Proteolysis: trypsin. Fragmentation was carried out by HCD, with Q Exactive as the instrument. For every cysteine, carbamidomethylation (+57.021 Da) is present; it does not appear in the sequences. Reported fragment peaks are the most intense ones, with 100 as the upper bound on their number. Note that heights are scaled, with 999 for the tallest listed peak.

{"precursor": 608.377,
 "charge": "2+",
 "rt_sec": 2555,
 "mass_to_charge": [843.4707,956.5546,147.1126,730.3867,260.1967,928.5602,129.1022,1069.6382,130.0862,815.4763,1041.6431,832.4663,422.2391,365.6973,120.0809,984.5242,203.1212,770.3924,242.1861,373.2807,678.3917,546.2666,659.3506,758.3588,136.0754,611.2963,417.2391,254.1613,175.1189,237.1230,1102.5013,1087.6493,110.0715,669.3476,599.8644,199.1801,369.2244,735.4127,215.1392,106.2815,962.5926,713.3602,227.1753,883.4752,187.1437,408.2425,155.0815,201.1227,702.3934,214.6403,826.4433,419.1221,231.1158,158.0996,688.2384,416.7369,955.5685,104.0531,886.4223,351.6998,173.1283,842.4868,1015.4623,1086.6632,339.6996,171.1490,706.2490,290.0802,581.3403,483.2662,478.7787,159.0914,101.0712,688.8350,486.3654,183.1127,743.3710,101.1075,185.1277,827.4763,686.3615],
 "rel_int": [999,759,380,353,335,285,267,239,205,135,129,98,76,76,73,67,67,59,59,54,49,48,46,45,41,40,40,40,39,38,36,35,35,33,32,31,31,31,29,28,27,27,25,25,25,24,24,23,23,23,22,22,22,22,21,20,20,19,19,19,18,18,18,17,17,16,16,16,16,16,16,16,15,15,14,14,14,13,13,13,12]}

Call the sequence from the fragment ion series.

Neutral mass 1214.739 Da (precursor m/z 608.377, 2+).

y series, reading in from the C-terminus, initial value water plus a proton (19.018):
y1 147.1126: +128.0948 = K
y2 260.1967: +113.0841 = L/I
y3 373.2807: +113.0840 = L/I
y4 486.3654: +113.0847 = L/I
y 962.5926: +476.2272 = a gap (residues unknown)
Spacing between the final y ion and MH+: 253.15 = a gap that could be P + R

b series, N-terminal end first, starting from the mass of a proton (1.007):
b2 254.1613: +253.1540 = a gap that could be P + R
b4 546.2666: +292.1053 = a gap that could be E + Y
b5 659.3506: +113.0840 = L/I
b6 730.3867: +71.0361 = A
b7 843.4707: +113.0840 = L/I
b8 956.5546: +113.0839 = L/I
b9 1069.6382: +113.0836 = L/I
Gap between the last b ion and the whole peptide (MH+, less water): 128.10 = K

Putting the steps together: [253.1540][292.1053]LALLLK. This is not a full sequence. L = Leu or Ile.

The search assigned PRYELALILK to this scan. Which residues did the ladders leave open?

253.1540: PR, 253.154 by calculation
292.1053: YE, 292.106 by calculation
Calculated mass 1214.739 Da; observed 1214.739 Da.

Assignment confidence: near certain, 99%
Peak annotations: 101.1075 [imm K], 129.1022 [y1-H2O], 130.0862 [y1-NH3], 136.0754 [imm Y], 147.1126 [y1], 185.1277 [internal-LA], 199.1801 [internal-LI-CO], 227.1753 [internal-LI], 242.1861 [y2-H2O], 254.1613 [b2], 260.1967 [y2], 365.6973 [b6^2+], 373.2807 [y3], 422.2391 [b7^2+], 478.7787 [b8^2+], 486.3654 [y4], 546.2666 [b4], 599.8644 [p-NH3^2+], 659.3506 [b5], 702.3934 [a6], 713.3602 [b6-NH3], 730.3867 [b6], 815.4763 [a7], 826.4433 [b7-NH3], 843.4707 [b7], 928.5602 [a8], 956.5546 [b8], 962.5926 [y8], 1041.6431 [a9], 1069.6382 [b9]
Probable second peptide in the scan: CEEWTIAVPGPPHSLK (3+, m/z 607.64): 290.0802 [b2], 419.1221 [b3], 581.3403 [y5], 678.3917 [y6], 706.2490 [b5], 735.4127 [y7], 832.4663 [y8]